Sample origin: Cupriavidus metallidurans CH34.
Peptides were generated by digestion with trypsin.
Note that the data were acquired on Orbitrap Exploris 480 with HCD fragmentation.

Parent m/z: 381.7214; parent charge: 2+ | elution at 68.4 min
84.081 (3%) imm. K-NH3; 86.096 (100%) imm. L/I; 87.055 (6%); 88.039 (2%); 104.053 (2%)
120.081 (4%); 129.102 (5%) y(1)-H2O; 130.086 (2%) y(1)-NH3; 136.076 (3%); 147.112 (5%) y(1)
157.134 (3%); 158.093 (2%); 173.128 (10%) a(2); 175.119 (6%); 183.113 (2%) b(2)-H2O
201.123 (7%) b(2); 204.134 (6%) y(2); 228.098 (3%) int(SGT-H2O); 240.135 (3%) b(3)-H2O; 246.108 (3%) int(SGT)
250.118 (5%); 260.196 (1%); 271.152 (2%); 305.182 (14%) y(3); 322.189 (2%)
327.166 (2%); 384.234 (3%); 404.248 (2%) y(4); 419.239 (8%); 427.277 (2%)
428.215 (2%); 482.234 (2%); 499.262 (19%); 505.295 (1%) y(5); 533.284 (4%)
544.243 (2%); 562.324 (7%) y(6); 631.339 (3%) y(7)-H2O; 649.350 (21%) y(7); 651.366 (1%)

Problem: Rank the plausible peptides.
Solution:
1. ISGTVTGK, probability 99%

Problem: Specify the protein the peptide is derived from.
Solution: 30S ribosomal protein S1 (rpsA, Q1LQG8), residues 113 to 120.

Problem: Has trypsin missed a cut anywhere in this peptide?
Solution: No.